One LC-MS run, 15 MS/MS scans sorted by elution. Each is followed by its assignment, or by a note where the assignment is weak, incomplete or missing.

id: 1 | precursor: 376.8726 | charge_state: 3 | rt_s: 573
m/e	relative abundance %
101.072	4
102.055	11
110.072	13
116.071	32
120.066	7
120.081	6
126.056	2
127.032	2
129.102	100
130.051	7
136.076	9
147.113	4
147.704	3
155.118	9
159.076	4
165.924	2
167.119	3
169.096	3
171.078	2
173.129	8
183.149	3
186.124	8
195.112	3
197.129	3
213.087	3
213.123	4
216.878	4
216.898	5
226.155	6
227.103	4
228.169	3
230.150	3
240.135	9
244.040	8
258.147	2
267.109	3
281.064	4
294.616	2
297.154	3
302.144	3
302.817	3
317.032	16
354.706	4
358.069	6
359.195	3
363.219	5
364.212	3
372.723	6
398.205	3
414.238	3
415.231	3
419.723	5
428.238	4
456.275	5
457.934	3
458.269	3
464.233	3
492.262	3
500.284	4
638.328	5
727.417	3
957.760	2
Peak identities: y1 at 116.071, b2 at 258.147, b3 at 414.238, b6 at 727.417, b6++ at 364.212, b7++ at 428.238, b2-H2O at 240.135, b7-NH3++ at 419.723, a2 at 230.150, imm. Q at 101.072, imm. E at 102.055
Sequence: KERIEAQASP (confidence 90%)
Theoretical neutral mass: 1127.5935 Da
Cleavages seen: 5 of 9
Neutral mass: 1127.596 Da

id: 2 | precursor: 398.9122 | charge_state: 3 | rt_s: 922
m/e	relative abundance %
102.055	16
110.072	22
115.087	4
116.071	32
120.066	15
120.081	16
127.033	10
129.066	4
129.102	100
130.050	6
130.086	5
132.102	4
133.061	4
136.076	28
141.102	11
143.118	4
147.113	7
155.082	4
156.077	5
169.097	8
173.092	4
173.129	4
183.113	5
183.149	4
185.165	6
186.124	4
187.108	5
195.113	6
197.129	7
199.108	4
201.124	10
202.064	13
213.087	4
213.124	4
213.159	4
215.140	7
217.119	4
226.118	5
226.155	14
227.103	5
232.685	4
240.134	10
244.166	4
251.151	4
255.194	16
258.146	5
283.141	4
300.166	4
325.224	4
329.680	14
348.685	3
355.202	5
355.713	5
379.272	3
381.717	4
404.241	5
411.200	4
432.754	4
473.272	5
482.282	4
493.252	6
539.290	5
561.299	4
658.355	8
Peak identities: none made
Sequence: unassigned
Neutral mass: 1193.715 Da

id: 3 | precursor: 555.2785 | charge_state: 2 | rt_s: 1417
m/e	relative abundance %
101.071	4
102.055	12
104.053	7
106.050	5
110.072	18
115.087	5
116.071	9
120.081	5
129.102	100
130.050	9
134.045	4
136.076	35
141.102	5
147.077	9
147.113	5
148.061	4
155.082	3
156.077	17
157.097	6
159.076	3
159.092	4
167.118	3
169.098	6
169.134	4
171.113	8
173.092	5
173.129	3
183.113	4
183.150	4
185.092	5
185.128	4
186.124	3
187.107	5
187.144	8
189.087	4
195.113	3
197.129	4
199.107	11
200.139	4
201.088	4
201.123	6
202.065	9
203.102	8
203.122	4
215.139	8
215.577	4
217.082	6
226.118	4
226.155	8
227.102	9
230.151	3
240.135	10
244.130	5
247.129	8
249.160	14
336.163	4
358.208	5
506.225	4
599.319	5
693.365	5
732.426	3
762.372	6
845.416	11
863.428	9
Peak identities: y1 at 134.045, y2 at 247.129, b3 at 358.208, b6 at 599.319, b7 at 762.372, b8 at 863.428, b2-NH3 at 240.135, b8-H2O at 845.416, imm. Q at 101.071, imm. Y at 136.076
Sequence: KQTPSGYTLD (confidence 95%)
Theoretical neutral mass: 1108.5401 Da
Cleavages seen: 5 of 9
Protein: creatine kinase (C7ASM1)
Neutral mass: 1108.542 Da

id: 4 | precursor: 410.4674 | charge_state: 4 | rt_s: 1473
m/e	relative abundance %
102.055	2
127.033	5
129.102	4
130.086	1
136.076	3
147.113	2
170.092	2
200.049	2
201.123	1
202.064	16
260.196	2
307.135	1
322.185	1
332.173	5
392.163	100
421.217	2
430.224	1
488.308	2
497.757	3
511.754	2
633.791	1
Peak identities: y1 at 147.113, y2 at 260.196, y4 at 488.308, y1-H2O at 129.102, y1-NH3 at 130.086, imm. E at 102.055
Sequence: PTWLENPQGQDLLK (confidence 60%)
Neutral mass: 1637.840 Da

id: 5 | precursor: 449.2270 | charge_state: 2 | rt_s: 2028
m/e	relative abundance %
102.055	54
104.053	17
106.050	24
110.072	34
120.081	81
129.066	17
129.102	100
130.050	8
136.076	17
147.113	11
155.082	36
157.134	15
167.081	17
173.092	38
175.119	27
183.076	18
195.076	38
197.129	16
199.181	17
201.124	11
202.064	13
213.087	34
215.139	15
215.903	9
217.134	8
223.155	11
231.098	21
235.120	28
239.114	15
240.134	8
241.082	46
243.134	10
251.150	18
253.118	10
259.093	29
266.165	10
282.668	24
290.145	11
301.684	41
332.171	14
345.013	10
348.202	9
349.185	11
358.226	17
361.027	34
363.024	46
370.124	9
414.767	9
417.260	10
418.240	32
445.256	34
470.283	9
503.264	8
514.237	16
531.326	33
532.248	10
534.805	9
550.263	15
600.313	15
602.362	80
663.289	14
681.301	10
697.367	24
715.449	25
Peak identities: y1 at 106.050, y2 at 253.118, y4 at 503.264, y5 at 600.313, y6 at 697.367, y6++ at 349.185, b5 at 532.248, y4-H2O++ at 243.134, b2-H2O at 183.076, b5-H2O at 514.237, a1 at 102.055, a2 at 173.092, int(PPH) at 332.171, int(PHI) at 348.202, int(PPHI) at 445.256, imm. H at 110.072, imm. F at 120.081
Sequence: EAPPHIFS (confidence 95%)
Theoretical neutral mass: 896.4392 Da
Cleavages seen: 6 of 7
Neutral mass: 896.439 Da

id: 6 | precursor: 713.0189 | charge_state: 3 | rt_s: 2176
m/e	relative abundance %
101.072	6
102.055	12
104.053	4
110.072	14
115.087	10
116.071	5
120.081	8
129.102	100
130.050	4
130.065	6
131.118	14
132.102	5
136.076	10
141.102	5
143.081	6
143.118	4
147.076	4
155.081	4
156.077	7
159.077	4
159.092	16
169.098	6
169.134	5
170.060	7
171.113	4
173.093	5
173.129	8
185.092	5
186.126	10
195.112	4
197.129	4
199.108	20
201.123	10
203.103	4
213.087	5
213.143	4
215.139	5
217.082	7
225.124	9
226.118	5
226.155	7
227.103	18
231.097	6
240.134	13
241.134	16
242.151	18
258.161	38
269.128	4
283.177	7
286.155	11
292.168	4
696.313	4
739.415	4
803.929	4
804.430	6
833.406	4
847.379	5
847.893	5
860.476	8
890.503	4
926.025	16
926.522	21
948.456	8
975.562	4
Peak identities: y1 at 132.102, y14++ at 833.406, y16++ at 948.456, b2 at 242.151, y2-H2O at 201.123, b2-NH3 at 225.124, imm. Q at 101.072, imm. E at 102.055, imm. F at 120.081
Sequence: LQTENGEFTRQLEEKDSL (confidence 50%); alternatively LQTENGEYSRQLEEKEAL (confidence 10%)
More than one peptide fits the precursor and some of the fragments.
Neutral mass: 2136.035 Da

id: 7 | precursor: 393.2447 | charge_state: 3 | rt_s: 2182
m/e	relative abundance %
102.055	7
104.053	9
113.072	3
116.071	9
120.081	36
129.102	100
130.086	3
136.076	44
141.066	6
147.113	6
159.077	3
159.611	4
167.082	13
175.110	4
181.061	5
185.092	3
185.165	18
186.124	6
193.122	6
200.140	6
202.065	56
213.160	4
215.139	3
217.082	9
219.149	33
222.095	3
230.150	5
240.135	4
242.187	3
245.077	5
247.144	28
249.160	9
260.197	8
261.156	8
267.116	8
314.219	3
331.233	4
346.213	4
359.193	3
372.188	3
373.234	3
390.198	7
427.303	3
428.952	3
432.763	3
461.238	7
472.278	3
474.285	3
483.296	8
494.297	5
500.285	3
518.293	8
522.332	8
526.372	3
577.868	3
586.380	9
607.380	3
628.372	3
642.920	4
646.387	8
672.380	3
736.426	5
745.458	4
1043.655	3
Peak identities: y2 at 260.197, y3 at 331.233, y4 at 494.297, y5 at 607.380, y6 at 736.426, y7++ at 432.763, b2 at 213.160, y2-H2O at 242.187, y8-H2O++ at 474.285, a2 at 185.165, imm. E at 102.055, imm. Y at 136.076
Sequence: VLTKEIYAKL (confidence 99%)
Theoretical neutral mass: 1176.7118 Da
Cleavages seen: 7 of 9
Protein: creatine kinase (C7ASM1)
Neutral mass: 1176.712 Da

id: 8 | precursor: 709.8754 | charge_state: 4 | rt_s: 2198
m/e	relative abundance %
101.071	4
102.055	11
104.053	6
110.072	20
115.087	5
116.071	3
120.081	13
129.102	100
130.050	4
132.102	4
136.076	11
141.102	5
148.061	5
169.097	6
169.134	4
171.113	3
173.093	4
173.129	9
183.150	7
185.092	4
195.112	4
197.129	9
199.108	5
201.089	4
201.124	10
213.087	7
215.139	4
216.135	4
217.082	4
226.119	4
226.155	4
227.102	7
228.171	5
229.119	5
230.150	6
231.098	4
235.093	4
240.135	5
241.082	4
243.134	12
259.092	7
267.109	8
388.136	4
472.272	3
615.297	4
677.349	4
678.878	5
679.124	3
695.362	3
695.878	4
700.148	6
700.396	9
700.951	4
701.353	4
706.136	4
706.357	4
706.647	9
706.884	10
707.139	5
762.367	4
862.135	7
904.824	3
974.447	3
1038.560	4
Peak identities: y1 at 132.102, b2 at 228.171, b5 at 615.297, b6 at 762.367, b8 at 974.447, y2-H2O at 243.134, y4-H2O at 472.272, imm. E at 102.055, imm. M at 104.053, imm. H at 110.072, imm. F at 120.081
Sequence: KVEEEFPDLSKHNNHMAKVLTKEI (confidence 60%)
Neutral mass: 2835.472 Da

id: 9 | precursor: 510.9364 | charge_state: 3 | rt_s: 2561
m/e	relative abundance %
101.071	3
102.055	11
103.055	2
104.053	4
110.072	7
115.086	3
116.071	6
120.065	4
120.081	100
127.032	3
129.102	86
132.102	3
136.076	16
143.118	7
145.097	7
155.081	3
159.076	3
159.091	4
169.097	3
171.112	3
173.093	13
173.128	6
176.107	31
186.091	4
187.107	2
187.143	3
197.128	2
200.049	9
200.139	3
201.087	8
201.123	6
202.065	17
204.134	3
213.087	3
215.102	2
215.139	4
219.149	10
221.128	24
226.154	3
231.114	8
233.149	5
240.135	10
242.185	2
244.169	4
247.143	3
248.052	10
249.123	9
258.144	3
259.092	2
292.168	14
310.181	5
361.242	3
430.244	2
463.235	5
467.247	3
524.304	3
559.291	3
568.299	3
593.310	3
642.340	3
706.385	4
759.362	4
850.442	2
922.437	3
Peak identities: y1 at 120.065, y2 at 233.149, y3 at 361.242, y4 at 524.304, b2 at 249.123, y1-H2O at 102.055, y2-H2O at 215.139, b2-H2O at 231.114, a2 at 221.128, a3 at 292.168, int(KMGI) at 430.244, imm. M at 104.053, imm. F at 120.081, imm. Y at 136.076
Sequence: FTAEEKMGIYKLT (confidence 85%)
Theoretical neutral mass: 1529.7800 Da
Cleavages seen: 5 of 12
Neutral mass: 1529.787 Da

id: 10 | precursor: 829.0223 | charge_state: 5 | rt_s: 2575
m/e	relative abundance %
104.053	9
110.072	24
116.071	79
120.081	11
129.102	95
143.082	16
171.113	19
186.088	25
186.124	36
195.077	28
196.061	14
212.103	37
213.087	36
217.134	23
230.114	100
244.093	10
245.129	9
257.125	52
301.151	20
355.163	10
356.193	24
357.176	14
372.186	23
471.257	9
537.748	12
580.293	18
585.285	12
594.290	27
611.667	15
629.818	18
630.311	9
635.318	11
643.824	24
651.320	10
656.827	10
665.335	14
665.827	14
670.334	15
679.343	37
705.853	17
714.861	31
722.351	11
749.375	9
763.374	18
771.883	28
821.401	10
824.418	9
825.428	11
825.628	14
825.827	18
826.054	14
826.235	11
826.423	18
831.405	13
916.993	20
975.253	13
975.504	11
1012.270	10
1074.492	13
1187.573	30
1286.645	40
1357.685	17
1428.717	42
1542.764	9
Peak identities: none made
Sequence: unidentified
Neutral mass: 4140.075 Da
A peptide near this m/z would explain some peaks: GKMQGSLEDQIVAANP (2+), giving y1 at 116.071, b2 at 186.124, y2 at 230.114, y3 at 301.151, y4 at 372.186, y5 at 471.257, b8 at 831.405, b10 at 1074.492, b11 at 1187.573, b12 at 1286.645, b13 at 1357.685, b14 at 1428.717, b15 at 1542.764

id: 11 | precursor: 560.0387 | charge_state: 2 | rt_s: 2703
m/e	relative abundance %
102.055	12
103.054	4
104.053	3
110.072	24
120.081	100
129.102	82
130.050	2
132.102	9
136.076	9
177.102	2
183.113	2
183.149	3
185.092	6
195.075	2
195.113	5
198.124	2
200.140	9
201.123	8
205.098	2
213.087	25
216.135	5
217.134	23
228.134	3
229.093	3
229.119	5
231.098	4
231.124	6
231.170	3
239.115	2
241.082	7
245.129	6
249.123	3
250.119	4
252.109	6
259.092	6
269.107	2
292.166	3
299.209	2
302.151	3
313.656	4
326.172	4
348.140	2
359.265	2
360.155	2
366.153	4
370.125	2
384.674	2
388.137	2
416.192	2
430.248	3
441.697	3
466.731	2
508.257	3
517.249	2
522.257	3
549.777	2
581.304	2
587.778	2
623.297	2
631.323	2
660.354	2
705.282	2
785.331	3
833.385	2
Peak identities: none made
Sequence: no reliable match
Neutral mass: 1118.063 Da

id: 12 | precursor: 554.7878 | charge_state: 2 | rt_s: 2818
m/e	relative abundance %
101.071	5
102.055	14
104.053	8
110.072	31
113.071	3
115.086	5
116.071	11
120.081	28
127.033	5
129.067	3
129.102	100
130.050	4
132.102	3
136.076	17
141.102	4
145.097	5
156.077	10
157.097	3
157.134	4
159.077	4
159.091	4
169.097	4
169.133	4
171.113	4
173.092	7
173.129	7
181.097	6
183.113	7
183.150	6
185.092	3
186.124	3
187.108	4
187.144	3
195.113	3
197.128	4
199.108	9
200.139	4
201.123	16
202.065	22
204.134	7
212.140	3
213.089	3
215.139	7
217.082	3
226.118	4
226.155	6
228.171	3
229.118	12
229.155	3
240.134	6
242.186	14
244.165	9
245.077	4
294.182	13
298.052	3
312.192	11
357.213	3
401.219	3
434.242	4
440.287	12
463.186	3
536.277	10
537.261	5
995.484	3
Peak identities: none made
Sequence: none found
Neutral mass: 1107.561 Da

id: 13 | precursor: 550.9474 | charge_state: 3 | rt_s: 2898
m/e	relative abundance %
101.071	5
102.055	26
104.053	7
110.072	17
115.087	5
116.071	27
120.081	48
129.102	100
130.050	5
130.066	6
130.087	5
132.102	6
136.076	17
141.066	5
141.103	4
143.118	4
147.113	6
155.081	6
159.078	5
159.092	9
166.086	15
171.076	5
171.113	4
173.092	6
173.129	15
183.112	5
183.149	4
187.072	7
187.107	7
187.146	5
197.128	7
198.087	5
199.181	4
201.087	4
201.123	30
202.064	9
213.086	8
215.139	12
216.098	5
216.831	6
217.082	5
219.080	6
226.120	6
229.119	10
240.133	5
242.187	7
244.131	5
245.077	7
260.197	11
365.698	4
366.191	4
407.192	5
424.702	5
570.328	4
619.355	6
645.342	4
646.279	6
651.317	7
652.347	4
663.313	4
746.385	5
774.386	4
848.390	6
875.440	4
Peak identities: y1 at 132.102, y2 at 260.197, y3++ at 187.146, y7 at 875.440, b6 at 663.313, y2-H2O at 242.187, b6-NH3 at 646.279, a1 at 101.071, a2 at 216.098, imm. E at 102.055, imm. F at 120.081
Sequence: QDKSGFIEEDELKL (confidence 90%)
Theoretical neutral mass: 1649.8148 Da
Cleavages seen: 5 of 13
Neutral mass: 1649.820 Da

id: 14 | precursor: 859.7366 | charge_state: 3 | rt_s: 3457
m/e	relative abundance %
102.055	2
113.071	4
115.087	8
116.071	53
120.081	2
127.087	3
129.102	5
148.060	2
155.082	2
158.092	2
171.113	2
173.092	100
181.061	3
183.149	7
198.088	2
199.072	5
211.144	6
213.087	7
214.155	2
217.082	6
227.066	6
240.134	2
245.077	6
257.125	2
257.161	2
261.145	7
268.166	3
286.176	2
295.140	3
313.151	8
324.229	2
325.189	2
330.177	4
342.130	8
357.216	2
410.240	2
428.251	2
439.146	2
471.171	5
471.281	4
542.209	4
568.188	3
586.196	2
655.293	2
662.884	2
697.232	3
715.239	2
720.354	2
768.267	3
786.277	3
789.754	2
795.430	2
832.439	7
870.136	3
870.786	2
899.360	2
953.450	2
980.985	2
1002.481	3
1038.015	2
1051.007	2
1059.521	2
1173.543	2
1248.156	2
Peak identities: none made
Sequence: unknown
Neutral mass: 2576.188 Da

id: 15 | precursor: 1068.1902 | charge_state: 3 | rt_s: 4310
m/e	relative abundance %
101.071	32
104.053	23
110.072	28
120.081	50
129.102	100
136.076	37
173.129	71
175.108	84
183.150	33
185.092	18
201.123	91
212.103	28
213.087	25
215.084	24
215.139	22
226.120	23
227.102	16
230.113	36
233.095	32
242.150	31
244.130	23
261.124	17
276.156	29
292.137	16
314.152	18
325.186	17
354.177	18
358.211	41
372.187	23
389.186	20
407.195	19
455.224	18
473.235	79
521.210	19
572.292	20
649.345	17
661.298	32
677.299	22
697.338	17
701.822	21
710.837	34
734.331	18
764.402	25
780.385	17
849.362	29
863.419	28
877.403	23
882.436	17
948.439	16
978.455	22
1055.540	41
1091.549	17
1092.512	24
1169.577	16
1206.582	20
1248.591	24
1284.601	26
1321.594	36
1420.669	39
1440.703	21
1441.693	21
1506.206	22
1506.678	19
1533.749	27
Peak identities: none made
Sequence: none found
Neutral mass: 3201.549 Da

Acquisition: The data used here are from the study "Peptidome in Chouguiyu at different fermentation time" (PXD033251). The biological material was derived from Siniperca chuatsi. The sample: material: fermented fish (Chouguiyu); treatment: spontaneous fermentation; time: 8 days fermentation; extract: peptide extract (0.01 M HCl, ethanol deproteinised). Note that the peptides were measured with no protease digestion. The fragmentation method was HCD, and the measurements were made on Q Exactive HF.